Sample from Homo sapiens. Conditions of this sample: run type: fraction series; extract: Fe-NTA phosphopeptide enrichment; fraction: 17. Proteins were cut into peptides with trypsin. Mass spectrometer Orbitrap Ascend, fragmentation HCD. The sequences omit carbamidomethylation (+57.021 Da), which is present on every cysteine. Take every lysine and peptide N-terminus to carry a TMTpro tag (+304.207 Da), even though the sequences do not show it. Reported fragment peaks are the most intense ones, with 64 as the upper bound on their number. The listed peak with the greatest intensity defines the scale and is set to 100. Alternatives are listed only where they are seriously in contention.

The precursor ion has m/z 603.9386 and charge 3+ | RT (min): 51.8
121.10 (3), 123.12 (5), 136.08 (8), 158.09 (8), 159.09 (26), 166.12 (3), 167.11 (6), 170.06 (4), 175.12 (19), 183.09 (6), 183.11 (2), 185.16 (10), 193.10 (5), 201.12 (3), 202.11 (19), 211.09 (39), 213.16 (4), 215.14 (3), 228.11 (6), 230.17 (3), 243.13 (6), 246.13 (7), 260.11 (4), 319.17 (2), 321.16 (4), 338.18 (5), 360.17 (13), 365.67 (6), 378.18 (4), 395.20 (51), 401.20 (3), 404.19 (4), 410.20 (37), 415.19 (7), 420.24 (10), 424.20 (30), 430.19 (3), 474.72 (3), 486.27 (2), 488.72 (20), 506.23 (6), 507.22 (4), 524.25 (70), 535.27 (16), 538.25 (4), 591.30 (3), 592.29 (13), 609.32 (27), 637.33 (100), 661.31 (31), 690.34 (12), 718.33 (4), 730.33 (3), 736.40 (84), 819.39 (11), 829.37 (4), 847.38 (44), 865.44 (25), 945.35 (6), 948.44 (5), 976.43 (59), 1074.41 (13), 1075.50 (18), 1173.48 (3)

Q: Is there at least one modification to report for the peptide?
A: The answer is yes: phosphorylation on S4.

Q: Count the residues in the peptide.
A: The peptide has 12 residues.

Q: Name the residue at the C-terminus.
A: R = arginine.

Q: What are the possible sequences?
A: DDGS[Phospho]WEVIEGYR
ID confidence: confident, 99%
Could also be: none

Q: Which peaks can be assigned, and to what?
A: 136.08 [Imm-Y]; 158.09 [y1-17]; 159.09 [Imm-W]; 175.12 [y1]; 185.16 [int(VI-28)]; 213.16 [int(VI)]; 215.14 [int(IE-28)]; 243.13 [int(IE)]; 319.17 [y5^2]; 321.16 [y2-17]; 338.18 [y2]; 378.18 [y3-17]; 395.20 [y3]; 415.19 [int(WEV)]; 420.24 [b1]; 506.23 [y4-18]; 507.22 [y4-17]; 524.25 [y4]; 535.27 [b2]; 592.29 [b3]; 637.33 [y5]; 661.31 [b4-98]; 736.40 [y6]; 865.44 [y7]; 976.43 [b6-98]; 1074.41 [b6]; 1075.50 [b7-98]; 1173.48 [b7]

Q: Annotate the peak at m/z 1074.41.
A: The peak at m/z 1074.41 is the ion b6, which here means the first 6 residues (DDGSWE), charge 1+.